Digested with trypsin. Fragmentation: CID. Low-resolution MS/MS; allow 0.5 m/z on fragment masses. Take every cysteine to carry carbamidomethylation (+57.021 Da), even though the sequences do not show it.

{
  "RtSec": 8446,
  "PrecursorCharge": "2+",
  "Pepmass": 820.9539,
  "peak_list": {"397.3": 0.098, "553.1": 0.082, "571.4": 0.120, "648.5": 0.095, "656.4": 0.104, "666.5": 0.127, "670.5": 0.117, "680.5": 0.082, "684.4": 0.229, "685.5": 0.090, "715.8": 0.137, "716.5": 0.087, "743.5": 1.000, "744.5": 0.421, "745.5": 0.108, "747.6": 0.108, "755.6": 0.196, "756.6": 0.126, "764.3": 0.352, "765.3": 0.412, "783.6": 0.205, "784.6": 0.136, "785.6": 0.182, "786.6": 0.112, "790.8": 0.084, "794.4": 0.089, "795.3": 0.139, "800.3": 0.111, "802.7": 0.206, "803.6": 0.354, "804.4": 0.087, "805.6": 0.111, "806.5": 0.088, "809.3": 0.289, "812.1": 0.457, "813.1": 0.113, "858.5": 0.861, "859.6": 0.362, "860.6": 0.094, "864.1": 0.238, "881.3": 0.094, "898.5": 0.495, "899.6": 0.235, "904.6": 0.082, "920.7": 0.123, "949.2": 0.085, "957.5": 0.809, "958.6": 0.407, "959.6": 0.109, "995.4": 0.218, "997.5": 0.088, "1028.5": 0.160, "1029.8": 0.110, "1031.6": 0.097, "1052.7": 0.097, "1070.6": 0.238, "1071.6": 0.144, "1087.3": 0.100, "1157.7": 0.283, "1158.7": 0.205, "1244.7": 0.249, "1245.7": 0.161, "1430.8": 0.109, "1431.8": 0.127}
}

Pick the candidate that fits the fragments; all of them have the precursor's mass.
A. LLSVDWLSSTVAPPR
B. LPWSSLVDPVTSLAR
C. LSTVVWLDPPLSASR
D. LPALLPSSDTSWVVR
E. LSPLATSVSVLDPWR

Answer: B
Looking at matched b and y ions, we get 1 for A, 15 for B, 3 for C, 7 for D and 3 for E.

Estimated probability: 99%
Annotation:
b3: 397.3
b5: 571.4
a6: 656.4
b6-H2O: 666.5
b6: 684.4
b6 isotope: 685.5
y7: 743.5
y7 isotope: 744.5
y14++: 764.3
b7: 783.6
precursor-H2O++: 812.1
y8: 858.5
y8 isotope: 859.6
b8: 898.5
b8 isotope: 899.6
y9: 957.5
y9 isotope: 958.6
b9: 995.4
y10: 1070.6
y10 isotope: 1071.6
y11: 1157.7
y11 isotope: 1158.7
y12: 1244.7
y12 isotope: 1245.7
y13: 1430.8